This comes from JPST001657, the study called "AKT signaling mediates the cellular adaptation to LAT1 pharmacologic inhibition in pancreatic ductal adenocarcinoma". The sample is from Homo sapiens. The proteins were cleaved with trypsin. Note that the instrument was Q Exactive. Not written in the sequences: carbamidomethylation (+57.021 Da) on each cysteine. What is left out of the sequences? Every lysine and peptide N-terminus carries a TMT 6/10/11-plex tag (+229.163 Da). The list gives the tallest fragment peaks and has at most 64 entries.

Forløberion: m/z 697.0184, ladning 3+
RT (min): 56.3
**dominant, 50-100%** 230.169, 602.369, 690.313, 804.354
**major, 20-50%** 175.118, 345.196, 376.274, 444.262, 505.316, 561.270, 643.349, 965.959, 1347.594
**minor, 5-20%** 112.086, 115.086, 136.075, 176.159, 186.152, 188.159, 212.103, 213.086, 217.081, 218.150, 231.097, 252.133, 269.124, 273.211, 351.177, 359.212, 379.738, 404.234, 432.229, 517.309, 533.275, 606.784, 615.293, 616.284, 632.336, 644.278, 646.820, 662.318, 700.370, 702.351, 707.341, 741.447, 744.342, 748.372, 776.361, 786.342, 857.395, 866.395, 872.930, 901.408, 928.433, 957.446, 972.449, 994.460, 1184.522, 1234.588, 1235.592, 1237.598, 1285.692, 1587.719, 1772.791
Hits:
1. DSEENPATEERPEK	0.99
Mods: only the fixed ones
Chemical formula: C81[13C]8H143N21[15N]2O34
Theoretical neutral mass: 2088.0377 Da
Bonds covered: 12 of 13
Protein: Syntaxin-18 (STX18, Q9P2W9)
Protein positions: 193-206
Peak labels: {"intact tag": 230.17, "b5": 804.35, "y3": 602.37, "b4": 690.31, "y1": 376.27, "b3": 561.27, "b1": 345.20, "y5^2": 444.26, "y2": 505.32, "y9^2": 643.35, "y9": 1285.69, "a4": 662.32, "a3": 533.28, "b2": 432.23, "y4^2": 379.74, "y13^2": 872.93, "a5": 776.36, "y10^2": 700.37, "y4-NH3": 741.45, "int(SE)": 217.08, "Imm-R-NH3": 112.09, "b13^2": 857.40, "b7": 972.45, "int(NP)": 212.10, "int(TE-H2O)": 213.09, "b5-H2O": 786.34, "a2": 404.23, "b11^2": 744.34, "b6": 901.41, "int(TE)": 231.10, "b9-H2O": 1184.52}